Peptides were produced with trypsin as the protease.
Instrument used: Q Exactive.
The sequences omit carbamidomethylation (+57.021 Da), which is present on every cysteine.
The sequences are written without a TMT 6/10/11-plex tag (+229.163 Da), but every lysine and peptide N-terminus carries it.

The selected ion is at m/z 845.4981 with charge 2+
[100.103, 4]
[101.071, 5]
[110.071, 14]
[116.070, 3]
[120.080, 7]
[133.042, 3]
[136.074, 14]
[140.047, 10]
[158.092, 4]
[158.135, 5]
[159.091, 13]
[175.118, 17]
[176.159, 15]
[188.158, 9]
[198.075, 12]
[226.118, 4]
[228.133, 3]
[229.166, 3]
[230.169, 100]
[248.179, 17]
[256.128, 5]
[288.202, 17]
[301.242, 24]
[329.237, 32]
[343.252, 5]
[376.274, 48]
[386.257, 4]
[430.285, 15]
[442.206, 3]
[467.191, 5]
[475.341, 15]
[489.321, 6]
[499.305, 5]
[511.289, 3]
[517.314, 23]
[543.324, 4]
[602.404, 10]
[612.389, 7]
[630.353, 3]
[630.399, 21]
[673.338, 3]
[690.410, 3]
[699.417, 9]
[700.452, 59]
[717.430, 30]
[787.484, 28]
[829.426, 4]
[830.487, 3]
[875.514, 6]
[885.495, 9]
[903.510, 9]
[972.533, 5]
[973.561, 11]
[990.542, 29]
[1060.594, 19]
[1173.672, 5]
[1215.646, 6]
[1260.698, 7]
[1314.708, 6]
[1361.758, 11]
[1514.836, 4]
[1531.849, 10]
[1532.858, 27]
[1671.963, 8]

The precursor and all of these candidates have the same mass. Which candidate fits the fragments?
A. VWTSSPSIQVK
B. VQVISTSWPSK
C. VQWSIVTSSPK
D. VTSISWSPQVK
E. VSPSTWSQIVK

The answer is D.

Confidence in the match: 99%
Fragment annotation: y1+ = 376.274, y2+ = 475.341, y4+ = 700.452, y5+ = 787.484, y6+ = 973.561, y7+ = 1060.594, y8+ = 1173.672, y9+ = 1260.698, y10+ = 1361.758, b1+ = 329.237, b2+ = 430.285, b3+ = 517.314, b4+ = 630.399, b5+ = 717.430, b6+ = 903.510, b7+ = 990.542, b9+ = 1215.646, b10+ = 1314.708, b3-H2O+ = 499.305, b4-H2O+ = 612.389, b5-H2O+ = 699.417, b6-H2O+ = 885.495, b7-H2O+ = 972.533, a1+ = 301.242, a3+ = 489.321, a4+ = 602.404, a6+ = 875.514, internal PQ = 226.118, internal QV = 228.133, immonium Q = 101.071, immonium W = 159.091, cleaved tag = 230.169